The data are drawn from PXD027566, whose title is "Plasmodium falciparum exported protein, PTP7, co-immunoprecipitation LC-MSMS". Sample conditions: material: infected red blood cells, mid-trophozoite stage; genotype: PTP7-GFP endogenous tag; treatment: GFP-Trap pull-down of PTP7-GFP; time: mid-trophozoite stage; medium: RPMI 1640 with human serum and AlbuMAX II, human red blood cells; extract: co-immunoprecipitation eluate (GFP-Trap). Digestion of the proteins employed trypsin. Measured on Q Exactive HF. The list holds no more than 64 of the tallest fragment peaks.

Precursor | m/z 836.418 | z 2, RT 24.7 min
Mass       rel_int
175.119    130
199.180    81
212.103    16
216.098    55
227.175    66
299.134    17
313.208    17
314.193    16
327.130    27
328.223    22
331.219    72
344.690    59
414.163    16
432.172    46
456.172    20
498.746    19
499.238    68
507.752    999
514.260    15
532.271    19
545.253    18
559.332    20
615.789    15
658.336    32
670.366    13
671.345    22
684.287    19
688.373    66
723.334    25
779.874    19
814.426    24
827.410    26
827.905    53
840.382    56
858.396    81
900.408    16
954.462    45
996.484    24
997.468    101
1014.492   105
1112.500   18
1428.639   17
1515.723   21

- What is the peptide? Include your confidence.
  ILTNTDPNDEVERR
Conf.: almost certain, 99%

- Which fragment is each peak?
  175.119 y1+, 199.180 a2+, 212.103 int(PN), 216.098 int(TN), 227.175 b2+, 313.208 y2-H2O+, 314.193 y2-NH3+, 327.130 int(DPN), 328.223 b3+, 331.219 y2+, 432.172 int(TNTD), 456.172 int(PNDE), 498.746 y8-H2O++, 499.238 y8-NH3++, 507.752 y8++, 514.260 int(EVER), 559.332 y4+, 615.789 y10++, 658.336 b6+, 670.366 y5-H2O+, 671.345 y5-NH3+, 684.287 int(PNDEVE), 688.373 y5+, 723.334 y12++, 779.874 y13++, 827.410 parent-H2O++, 827.905 parent-NH3++, 900.408 y7-NH3+, 996.484 y8-H2O+, 997.468 y8-NH3+, 1014.492 y8+, 1112.500 y9-NH3+, 1428.639 y12-NH3+